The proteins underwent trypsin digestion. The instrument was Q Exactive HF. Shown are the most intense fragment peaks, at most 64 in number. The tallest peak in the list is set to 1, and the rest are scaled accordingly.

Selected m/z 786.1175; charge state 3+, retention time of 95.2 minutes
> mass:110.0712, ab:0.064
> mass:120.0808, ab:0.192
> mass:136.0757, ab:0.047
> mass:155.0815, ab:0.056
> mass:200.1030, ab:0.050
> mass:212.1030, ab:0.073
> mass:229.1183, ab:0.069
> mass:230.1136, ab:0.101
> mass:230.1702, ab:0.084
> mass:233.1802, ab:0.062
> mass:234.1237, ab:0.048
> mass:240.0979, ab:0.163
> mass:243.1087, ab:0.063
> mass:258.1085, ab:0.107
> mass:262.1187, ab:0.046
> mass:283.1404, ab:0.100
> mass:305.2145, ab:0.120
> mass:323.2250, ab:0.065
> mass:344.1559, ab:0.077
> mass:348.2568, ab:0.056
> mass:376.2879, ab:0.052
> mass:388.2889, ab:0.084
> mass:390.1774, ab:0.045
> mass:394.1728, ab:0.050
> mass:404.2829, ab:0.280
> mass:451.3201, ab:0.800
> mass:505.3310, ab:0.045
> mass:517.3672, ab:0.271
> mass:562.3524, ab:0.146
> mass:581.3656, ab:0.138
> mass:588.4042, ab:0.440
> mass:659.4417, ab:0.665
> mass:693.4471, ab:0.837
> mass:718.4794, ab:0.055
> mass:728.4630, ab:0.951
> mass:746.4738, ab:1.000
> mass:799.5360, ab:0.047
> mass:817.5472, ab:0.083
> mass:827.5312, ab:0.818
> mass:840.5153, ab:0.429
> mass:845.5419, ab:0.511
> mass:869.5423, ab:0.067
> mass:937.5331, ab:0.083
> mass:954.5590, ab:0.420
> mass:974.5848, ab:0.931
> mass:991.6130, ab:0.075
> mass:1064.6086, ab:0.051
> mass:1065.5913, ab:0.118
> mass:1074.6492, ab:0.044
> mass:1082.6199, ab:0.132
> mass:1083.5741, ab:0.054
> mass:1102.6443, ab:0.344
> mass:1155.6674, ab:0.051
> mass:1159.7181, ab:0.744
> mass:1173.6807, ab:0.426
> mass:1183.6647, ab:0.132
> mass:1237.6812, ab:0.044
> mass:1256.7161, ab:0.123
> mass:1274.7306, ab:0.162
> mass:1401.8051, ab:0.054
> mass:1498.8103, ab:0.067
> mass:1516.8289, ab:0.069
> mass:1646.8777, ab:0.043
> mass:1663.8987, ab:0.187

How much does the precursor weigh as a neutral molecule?
From (m/z − 1.00728) × 3 we get 2355.331 Da.

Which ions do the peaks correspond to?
{"451.3201": "y1 +K(tmtpro)", "693.4471": "y3 +LE", "840.5153": "y4 +F", "954.5590": "y5 +N", "1082.6199": "y6 +Q", "1183.6647": "y7 +T", "404.2829": "b1 +(tmtpro)-V", "517.3672": "b2 +L", "588.4042": "b3 +A", "659.4417": "b4 +A", "746.4738": "b5 +S", "845.5419": "b6 +V", "974.5848": "b7 +E", "1102.6443": "b8 +Q", "1173.6807": "b9 +A", "1274.7306": "b10 +T", "1516.8289": "b12 +QN", "1663.8987": "b13 +F", "562.3524": "y2-H2O", "937.5331": "y5-NH3", "1064.6086": "y6-H2O", "1065.5913": "y6-NH3", "1237.6812": "y8-NH3", "728.4630": "b5-H2O", "827.5312": "b6-H2O", "1155.6674": "b9-H2O", "1256.7161": "b10-H2O", "1498.8103": "b12-H2O", "1646.8777": "b13-NH3", "376.2879": "a1", "718.4794": "a5", "817.5472": "a6", "1074.6492": "a8", "200.1030": "int QA", "212.1030": "int TQ-H2O", "229.1183": "int VE", "230.1136": "int TQ", "234.1237": "int NF-CO", "240.0979": "int EQ-H2O", "243.1087": "int QN", "258.1085": "int EQ", "262.1187": "int NF", "344.1559": "int TQN", "390.1774": "int QNF", "120.0808": "immonium F", "305.2145": "tag ion"}

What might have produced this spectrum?
1) (tmtpro)-VLAASVEQATQNFLEK(tmtpro) [99%]